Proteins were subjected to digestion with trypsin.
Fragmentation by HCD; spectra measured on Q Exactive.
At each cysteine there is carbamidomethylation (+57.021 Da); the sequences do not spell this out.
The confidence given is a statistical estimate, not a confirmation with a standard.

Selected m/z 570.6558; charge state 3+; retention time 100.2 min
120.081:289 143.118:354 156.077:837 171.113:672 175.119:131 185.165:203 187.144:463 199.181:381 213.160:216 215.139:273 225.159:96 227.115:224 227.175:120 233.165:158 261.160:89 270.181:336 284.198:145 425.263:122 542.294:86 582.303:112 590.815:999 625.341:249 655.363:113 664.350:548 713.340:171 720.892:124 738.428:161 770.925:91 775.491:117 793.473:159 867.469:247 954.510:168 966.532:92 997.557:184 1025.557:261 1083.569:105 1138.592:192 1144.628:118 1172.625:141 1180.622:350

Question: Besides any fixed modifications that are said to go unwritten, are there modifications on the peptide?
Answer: No, none to report.

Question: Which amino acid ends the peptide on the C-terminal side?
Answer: It is histidine (H).

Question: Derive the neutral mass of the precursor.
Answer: 1708.946 Da, found by subtracting 1.00728 from the m/z and multiplying the difference by 3.

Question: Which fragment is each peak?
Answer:
y1+ +H 156.077
y2+ +A 227.115
y7+ 713.340
y10+ +TLR 1083.569
y10++ 542.294
y11+ +P 1180.622
y11++ 590.815
y12++ +F 664.350
y13++ +L 720.892
b2+ +VA 171.113
b3+ +V 270.181
y11-NH3++ 582.303
a2+ 143.118
int. VL-CO 185.165
int. TL-CO 187.144
int. VL 213.160
int. TL 215.139
int. LF-CO 233.165
int. LF 261.160
int. AVL 284.198
Imm-F 120.081

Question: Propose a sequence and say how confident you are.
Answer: VAVLFPTLRPGGFQAH - 99%

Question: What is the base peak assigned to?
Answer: The peak at m/z 590.815 is y11++: the last 11 residues (PTLRPGGFQAH), charge 2+.

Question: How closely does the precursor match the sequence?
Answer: The mass error is +2.5 ppm, as the calculated m/z is 570.6544.

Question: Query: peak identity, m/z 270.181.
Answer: m/z 270.181 is due to b3+, that is, the first 3 residues (VAV), charge 1+.

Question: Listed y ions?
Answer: y1, y2, y7, y10, y11, y12 and y13.